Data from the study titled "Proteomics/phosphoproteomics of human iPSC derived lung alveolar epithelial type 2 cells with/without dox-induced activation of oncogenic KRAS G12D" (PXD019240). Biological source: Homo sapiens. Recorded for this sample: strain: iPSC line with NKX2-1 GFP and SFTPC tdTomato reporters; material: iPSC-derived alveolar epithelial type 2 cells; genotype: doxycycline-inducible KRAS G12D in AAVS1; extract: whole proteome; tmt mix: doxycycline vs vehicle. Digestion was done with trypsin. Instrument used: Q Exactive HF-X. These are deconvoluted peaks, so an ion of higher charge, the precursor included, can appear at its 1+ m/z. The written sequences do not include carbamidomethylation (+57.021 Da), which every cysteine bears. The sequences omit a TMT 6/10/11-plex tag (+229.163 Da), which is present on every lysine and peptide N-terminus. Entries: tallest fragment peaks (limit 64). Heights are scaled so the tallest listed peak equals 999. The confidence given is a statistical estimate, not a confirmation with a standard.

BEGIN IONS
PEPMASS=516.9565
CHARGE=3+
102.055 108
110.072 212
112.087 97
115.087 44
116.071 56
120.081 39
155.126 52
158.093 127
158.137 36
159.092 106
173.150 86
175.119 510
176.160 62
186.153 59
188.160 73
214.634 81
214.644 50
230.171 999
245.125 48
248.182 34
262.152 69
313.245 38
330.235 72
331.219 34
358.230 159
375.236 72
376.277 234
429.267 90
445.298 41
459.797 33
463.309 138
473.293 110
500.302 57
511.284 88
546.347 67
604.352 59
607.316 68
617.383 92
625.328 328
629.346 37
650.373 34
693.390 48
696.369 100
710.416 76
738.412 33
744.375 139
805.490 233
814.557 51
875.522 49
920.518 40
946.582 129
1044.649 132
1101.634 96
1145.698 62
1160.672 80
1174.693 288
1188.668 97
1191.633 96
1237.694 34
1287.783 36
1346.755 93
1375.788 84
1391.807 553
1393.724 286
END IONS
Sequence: QAAEDKSWR
Confidence: confident
Formula: C62[13C]8H111N17[15N]2O20 | Error: +1.0 ppm | Intensity explained: 42% | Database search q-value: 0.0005 | Measured neutral mass: 1547.848 Da | Order taken from the database: none
Peak labels: {"102.055": "Imm-E", "112.087": "Imm-R-NH3", "158.093": "y1-NH3+", "159.092": "Imm-W", "175.119": "y1+", "230.171": "whole tag", "330.235": "a1+", "358.230": "b1+", "429.267": "b2+", "500.302": "b3+", "511.284": "prec-NH3+++", "629.346": "b4+", "744.375": "b5+", "805.490": "y4+", "920.518": "y5+", "1101.634": "b6+", "1160.672": "a7+", "1188.668": "b7+", "1191.633": "y8+"}